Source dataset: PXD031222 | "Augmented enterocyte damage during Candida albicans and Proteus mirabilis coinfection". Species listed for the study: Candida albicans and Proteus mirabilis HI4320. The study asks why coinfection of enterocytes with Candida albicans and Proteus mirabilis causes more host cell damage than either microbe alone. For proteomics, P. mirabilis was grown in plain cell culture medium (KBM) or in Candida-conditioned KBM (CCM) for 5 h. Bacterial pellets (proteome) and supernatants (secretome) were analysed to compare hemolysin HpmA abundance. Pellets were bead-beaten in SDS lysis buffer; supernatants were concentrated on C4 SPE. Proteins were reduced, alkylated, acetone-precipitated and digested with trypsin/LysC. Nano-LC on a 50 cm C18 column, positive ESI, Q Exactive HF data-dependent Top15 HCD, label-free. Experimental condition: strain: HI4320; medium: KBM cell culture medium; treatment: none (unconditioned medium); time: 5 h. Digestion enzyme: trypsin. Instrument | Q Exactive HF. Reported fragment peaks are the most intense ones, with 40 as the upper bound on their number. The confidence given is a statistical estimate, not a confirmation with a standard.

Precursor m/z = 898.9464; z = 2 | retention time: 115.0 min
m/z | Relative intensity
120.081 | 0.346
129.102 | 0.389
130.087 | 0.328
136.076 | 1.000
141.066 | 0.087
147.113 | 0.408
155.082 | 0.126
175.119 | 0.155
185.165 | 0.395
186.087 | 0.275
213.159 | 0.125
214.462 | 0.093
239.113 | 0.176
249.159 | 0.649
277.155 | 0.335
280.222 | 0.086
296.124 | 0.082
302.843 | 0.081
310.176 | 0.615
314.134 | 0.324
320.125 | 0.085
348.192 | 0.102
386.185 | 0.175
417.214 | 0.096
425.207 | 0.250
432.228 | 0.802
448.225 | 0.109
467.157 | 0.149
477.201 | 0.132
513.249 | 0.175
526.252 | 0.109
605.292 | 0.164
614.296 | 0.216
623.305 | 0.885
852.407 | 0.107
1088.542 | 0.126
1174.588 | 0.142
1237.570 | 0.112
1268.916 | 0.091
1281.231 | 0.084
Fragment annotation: imm. F = 120.081, y1-18 = 129.102, y1-17 = 130.087, imm. Y = 136.076, y1 = 147.113, int(AN) = 186.087, int(TH) = 239.113, a2 = 249.159, b2 = 277.155, int(DPT-18) = 296.124, y2 = 310.176, int(DPT) = 314.134, b3 = 348.192, int(THF) = 386.185, y3 = 425.207, int(PTDY) = 477.201, int(HFLD) = 513.249, y4 = 526.252, y5-18 = 605.292, y5 = 623.305, b10 = 1174.588
Suggested sequence: LYANVTHFLDPTDYK
ID confidence: very high, 99%
PTMs: none
Elemental formula: C84H121N19O25
Calculated monoisotopic mass: 1795.8781 Da
From protein: Lipoprotein (PMI1165, B4EVV2)
Species: Proteus mirabilis
Neutral mass: 1795.878 Da